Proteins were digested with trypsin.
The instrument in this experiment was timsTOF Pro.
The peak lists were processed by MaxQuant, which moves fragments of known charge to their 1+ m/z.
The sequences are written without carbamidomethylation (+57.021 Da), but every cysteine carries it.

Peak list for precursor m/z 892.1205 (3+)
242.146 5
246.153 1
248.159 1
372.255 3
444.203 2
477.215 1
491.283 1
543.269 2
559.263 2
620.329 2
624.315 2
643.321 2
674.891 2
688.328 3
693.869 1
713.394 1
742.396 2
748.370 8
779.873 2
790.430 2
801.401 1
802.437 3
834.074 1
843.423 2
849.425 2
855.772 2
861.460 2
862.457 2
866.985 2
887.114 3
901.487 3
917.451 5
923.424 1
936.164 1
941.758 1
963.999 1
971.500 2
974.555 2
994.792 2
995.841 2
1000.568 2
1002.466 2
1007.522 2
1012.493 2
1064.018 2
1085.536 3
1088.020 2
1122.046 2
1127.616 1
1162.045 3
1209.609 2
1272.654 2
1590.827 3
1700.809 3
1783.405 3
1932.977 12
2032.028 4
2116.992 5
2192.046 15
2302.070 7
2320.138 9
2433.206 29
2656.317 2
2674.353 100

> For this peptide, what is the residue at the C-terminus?
Lysine, written K.

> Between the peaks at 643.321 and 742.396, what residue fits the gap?
Difference 99.075, in line with valine (V) (residue mass 99.068).

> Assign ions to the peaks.
* 242.146 = b2
* 248.159 = y2
* 624.315 = y11^2
* 643.321 = b5
* 742.396 = b6
* 748.370 = y6
* 861.460 = y7
* 917.451 = y16^2
* 963.999 = b17^2
* 974.555 = y8
* 1007.522 = y18-H2O^2
* 1085.536 = b9
* 1088.020 = y19-NH3^2
* 1700.809 = b15
* 1932.977 = y17
* 2032.028 = y18
* 2192.046 = y19
* 2302.070 = y20-H2O
* 2320.138 = y20
* 2433.206 = y21
* 2674.353 = precursor

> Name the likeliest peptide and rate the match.
LQIQCVVEDDKVGTDLLEEEITK
Probability: 0.99

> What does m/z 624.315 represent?
That peak, m/z 624.315, is y11^2: the last 11 residues (GTDLLEEEITK), charge 2+.

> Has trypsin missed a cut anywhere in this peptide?
Cleavage was missed after K11, for a total of 1.

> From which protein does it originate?
Elongation factor 1-delta (Eef1d, P57776), residues 243 to 265.